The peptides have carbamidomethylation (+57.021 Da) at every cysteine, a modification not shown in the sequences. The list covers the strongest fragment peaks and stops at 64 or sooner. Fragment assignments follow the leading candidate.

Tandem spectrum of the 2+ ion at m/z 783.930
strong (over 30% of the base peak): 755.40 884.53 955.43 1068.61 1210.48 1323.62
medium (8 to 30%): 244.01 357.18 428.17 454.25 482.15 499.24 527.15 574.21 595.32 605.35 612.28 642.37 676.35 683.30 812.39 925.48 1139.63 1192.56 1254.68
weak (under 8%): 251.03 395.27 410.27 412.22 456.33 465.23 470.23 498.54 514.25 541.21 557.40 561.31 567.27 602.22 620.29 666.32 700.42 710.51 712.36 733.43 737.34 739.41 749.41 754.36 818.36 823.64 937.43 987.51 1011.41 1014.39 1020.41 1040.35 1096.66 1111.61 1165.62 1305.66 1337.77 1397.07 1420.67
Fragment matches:
955.43 → y9
1210.48 → b12
884.53 → y8
1323.62 → b13
755.40 → y7
1068.61 → y10
612.28 → b6
683.30 → b7
642.37 → y6
357.18 → y3
482.15 → b5-NH3
1139.63 → y11
595.32 → b6-NH3
527.15 → y5
244.01 → y2
1254.68 → y12
499.24 → b5
812.39 → b8
925.48 → b9
1192.56 → b12-H2O
428.17 → b4
666.32 → b7-NH3
410.27 → b4-H2O
1040.35 → b10
1337.77 → y13-H2O
456.33 → y4
1305.66 → b13-H2O
937.43 → y9-H2O
1420.67 → b14
737.34 → y7-H2O
1111.61 → b11
561.31 → y11-H2O^2+
Interpretation: NPTDAIAEIDAVLPK
Confidence: high, 99%
Share of listed intensity explained: 74%
Backbone bonds with an ion: 12 of 14
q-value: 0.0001
Order not fixed by the main ion series: N1-T3

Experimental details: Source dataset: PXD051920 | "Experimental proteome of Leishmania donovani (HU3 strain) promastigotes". The material is from Leishmania donovani. Sample conditions: strain: HU3; material: promastigote cells; time: mid-logarithmic growth phase; medium: RPMI with 10% fetal bovine serum and hemin. The protease here was trypsin. Instrument for these spectra: LTQ Orbitrap Velos. Fragments were measured at unit resolution, so match them within 0.5 m/z.